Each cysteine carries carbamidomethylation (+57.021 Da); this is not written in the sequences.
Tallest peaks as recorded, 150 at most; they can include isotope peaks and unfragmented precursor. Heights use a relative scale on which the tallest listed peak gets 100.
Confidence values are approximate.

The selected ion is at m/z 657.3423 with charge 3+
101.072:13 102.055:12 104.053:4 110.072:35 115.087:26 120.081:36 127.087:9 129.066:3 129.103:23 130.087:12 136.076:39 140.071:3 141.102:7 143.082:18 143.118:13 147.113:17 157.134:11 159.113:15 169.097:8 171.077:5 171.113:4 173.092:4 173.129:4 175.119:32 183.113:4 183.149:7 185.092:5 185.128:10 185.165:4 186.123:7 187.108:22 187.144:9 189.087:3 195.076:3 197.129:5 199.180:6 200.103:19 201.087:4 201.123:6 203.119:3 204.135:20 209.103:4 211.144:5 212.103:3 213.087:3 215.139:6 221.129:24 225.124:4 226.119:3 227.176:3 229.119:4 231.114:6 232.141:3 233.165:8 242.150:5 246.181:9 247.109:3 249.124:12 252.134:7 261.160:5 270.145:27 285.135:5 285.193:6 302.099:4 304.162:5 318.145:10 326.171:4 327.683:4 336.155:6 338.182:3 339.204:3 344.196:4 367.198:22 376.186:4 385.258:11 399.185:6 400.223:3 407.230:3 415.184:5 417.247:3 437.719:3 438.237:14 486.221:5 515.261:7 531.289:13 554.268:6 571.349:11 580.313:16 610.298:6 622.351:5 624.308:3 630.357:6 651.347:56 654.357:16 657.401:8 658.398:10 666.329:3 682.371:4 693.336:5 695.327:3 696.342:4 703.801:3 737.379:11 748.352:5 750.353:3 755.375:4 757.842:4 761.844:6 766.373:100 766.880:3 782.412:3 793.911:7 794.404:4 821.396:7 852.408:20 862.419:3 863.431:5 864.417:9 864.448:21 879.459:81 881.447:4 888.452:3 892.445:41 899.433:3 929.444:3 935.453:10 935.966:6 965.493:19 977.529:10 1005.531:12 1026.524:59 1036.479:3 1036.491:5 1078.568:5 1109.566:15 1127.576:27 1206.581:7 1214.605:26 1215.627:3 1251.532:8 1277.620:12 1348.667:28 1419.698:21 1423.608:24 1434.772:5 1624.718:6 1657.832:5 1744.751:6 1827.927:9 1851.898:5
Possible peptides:
- AAGLAHFSHLIDDALAYGK	possible
- AAGLAHFSHLIDDAIAYGK	possible
The sequence fits with Ile and with Leu.
Fragment assignments (top candidate): 651.35 p-H2O+++, 892.45 b(9)+, 136.08 Y immonium, 120.08 F immonium, 110.07 H immonium, 1348.67 b(13)+, 115.09 a(2)+, 129.10 y(1)-H2O+, 187.11 y(2)-NH3+, 367.20 y(3)+, 1419.70 b(14)+, 864.45 a(9)+, 204.14 y(2)+, 852.41 y(8)+, 200.10 b(3)+, 965.49 y(9)+, 143.08 b(2)+, 147.11 y(1)+, 438.24 y(4)+, 531.29 y(10)-NH3++, 130.09 y(1)-NH3+, 1005.53 b(10)+, 737.38 y(7)+, 977.53 a(10)+, 1827.93 y(17)+, 186.12 y(2)-H2O+, 793.91 y(14)++, 1078.57 y(10)+, 242.15 int(AGL), 1657.83 y(15)+, 622.35 y(6)+, 415.18 int(IDDA), 755.38 b(8)+, 302.10 int(DDA), 437.72 b(9)-H2O++, 338.18 int(SHL), 1215.63 y(11)+

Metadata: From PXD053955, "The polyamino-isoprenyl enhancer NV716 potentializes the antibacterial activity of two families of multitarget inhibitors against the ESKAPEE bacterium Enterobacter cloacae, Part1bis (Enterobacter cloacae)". The sample originates from Enterobacter cloacae. Conditions of this sample: strain: ATCC 23355; material: cell lysate; extract: streptavidin enrichment of click-labelled proteins. The proteins were cleaved with trypsin. Source instrument: Q Exactive Plus. The software merged each recognised isotope cluster into one peak at charge 1.